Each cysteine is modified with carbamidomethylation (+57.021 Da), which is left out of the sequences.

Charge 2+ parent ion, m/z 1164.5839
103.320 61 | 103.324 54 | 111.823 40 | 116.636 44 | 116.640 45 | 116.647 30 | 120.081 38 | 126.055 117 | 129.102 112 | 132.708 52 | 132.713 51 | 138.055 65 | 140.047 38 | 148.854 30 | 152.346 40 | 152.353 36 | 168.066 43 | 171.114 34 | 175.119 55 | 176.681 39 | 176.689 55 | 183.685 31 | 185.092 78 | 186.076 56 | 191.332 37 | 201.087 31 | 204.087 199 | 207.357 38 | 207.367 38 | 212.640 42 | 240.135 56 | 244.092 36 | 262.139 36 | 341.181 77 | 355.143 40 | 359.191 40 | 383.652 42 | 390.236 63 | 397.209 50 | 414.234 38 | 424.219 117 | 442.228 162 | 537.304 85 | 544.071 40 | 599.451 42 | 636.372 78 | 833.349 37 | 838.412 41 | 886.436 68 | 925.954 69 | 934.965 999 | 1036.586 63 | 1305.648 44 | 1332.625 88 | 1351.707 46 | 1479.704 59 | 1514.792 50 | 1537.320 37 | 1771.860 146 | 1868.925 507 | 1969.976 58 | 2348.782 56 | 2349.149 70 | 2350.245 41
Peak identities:
- y2 +DK, 262.139
- y3 +K, 390.236
- y4 +F, 537.304
- y5 +V, 636.372
- y8 +TWI, 1036.586
- y11 +ESV, 1351.707
- y12 +Y, 1514.792
- y14 +PC, 1771.860
- y14++, 886.436
- y15 +P, 1868.925
- y15++, 934.965
- y16 +T, 1969.976
- b4, 359.191
- y1-H2O, 129.102
- y15-H2O++, 925.954
- b3-H2O, 240.135
- b4-H2O, 341.181
- b5-H2O, 442.228
- PPC internal, 355.143
- TTPP internal, 397.209
- immonium F, 120.081
Candidate sequences: {"GSLTTPPCYESVTWIVFKDK": 0.99}
Elemental formula: C107H162N24O32S; Calculated mass: 2327.1508 Da; Intensity explained: 56%; Bonds covered: 10 of 19; Precursor neutral mass: 2327.153 Da; Order taken from the database: G1-T4, P7-C8, E10-V12, T13-I15, D19-K20

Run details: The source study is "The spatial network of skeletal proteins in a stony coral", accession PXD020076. Taxonomy: Stylophora pistillata. Sample details: material: skeleton (cleaned skeletal powder); treatment: BS3 cross-linking; extract: EDTA-soluble skeletal organic matrix. Digest: trypsin. Measured on Q Exactive HF.